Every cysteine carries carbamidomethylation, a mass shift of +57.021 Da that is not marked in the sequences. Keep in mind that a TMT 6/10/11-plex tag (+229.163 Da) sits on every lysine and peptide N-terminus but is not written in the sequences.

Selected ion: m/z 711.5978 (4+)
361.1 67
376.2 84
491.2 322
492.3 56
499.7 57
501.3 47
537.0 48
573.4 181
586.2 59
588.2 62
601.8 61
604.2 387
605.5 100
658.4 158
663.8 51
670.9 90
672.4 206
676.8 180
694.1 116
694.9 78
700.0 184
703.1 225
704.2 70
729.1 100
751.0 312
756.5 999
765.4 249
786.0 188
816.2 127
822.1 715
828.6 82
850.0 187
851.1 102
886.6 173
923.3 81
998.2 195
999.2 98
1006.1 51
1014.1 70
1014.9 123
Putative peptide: IYDDDFFQNLDGVANALDNIDAR
Confidence: 99%
Modifications: only the fixed ones; Monoisotopic mass: 2842.3613 Da; Error: +0.3 ppm; Bonds covered: 12 of 22; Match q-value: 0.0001; Protein's organism: Mus musculus; Measured neutral mass: 2842.362 Da
Annotated peaks: 361.1 -> y3 | 501.3 -> y9^2 | 586.2 -> y11^2 | 588.2 -> y5 | 672.4 -> y13^2 | 703.1 -> y6 | 704.2 -> y6 M+1 | 729.1 -> y14^2 | 751.0 -> b10^2 | 786.0 -> y15^2 | 816.2 -> y7 | 850.0 -> y16^2 | 886.6 -> b13^2 | 923.3 -> y17^2 | 998.2 -> b6 | 999.2 -> b6 M+1 | 1014.1 -> b16^2

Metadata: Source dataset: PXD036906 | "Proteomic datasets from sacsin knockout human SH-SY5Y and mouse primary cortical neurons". Species sampled: Mus musculus. The digestion used trypsin. Dissociation method: CID. Fragment masses are of low resolution, good to about 0.5 m/z.